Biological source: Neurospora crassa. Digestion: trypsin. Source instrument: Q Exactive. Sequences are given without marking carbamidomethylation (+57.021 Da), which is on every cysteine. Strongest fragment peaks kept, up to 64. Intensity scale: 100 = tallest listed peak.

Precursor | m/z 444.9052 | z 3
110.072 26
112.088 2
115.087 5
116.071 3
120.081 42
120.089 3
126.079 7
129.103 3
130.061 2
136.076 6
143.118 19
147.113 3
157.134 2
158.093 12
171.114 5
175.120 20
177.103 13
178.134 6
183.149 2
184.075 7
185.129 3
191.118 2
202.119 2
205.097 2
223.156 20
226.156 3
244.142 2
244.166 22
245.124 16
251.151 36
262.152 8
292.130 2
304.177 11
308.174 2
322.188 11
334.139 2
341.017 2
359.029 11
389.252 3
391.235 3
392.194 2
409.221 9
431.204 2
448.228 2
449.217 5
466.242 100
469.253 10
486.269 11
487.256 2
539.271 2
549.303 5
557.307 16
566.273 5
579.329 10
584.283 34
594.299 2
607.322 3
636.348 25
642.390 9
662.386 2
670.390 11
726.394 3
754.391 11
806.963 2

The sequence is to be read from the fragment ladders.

Precursor m/z = 444.9052, charge = 3+, neutral mass = 1331.694 Da.

y ladder from the C-terminus, baseline water + proton = 19.018:
y1 175.120: +156.102 = R
y2 262.152: +87.032 = S
y3 409.221: +147.069 = F
y4 466.242: +57.021 = G
y5 579.329: +113.087 = L/I
y6 636.348: +57.019 = G
What remains between the final y ion and the whole peptide (MH+)? 696.35 = an unresolved gap

The b series is read from the N-terminus and starts from a proton (1.007):
b2 251.151: +250.144 = perhaps H + L/I (order unknown)
b3 322.188: +71.037 = A
b4 469.253: +147.065 = F
b5 584.283: +115.030 = D
b7 754.391: +170.108 = perhaps A + V, or G + L/I (order unknown)

Joining the ladders at b 584.283 and y 636.348: 113.08 = L/I

Putting the steps together: {250.144}AFDLGLGFSR. This is not a full sequence. Each L may be isoleucine.

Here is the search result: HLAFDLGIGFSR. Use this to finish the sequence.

The gap of 250.144 is HL, calculated 250.143.
Its calculated mass is 1331.699 Da, and the precursor gives 1331.694.

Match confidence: 99%
Assignments: Imm-H (110.072), Imm-R-17 (112.088), Imm-F (120.081), b2^2+ (126.079), internal LG-28 (143.118), internal LA-28 (157.134), y1-17 (158.093), internal LG (171.114), y1 (175.120), internal GF-28 (177.103), internal LA (185.129), internal GF (205.097), a2 (223.156), y2-18 (244.142), y2-17 (245.124), b2 (251.151), y2 (262.152), internal GFS (292.130), b3-18 (304.177), b3 (322.188), internal AFD (334.139), y3-17 (392.194), y3 (409.221), y4-18 (448.228), y4-17 (449.217), y4 (466.242), b4 (469.253), b5-18 (566.273), y5 (579.329), b5 (584.283), y6 (636.348), a7 (726.394), b7 (754.391)